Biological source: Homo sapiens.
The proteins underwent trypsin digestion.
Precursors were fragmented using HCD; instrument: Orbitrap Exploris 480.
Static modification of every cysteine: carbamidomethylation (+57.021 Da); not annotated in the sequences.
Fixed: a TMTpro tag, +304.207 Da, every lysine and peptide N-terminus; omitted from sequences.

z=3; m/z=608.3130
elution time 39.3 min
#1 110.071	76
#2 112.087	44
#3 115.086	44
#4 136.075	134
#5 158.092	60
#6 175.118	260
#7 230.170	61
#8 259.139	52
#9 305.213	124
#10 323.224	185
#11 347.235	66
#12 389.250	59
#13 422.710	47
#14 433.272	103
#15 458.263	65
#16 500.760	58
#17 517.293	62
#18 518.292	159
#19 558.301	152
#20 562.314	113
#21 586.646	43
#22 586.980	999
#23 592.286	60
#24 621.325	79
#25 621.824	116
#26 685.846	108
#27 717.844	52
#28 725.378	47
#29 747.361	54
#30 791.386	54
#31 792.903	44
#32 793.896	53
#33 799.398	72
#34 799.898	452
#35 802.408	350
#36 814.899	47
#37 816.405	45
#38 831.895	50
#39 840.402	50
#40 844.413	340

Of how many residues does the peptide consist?
13 amino acid residues.

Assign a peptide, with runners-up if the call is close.
M[Oxidation]ELERPGGN[Deamidated]EITR (95%)

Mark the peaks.
y1 (175.118), y3 (389.250), y4 (518.292), y7 (747.361), y8 (844.413), y8 2+ (422.710), y9 2+ (500.760), y11 2+ (621.824), b10 2+ (717.844), y1-NH3 (158.092), y2-NH3 (259.139), b2-CH4SO (517.293), precursor-CH4SO 3+ (586.980), Imm-R-NH3 (112.087), intact tag (305.213)

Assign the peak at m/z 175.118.
m/z 175.118 is y1: the last residue (R), charge 1+.

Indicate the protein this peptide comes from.
Fibrinogen alpha chain (FGA, P02671), residues 259 to 271.

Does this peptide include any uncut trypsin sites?
No, none.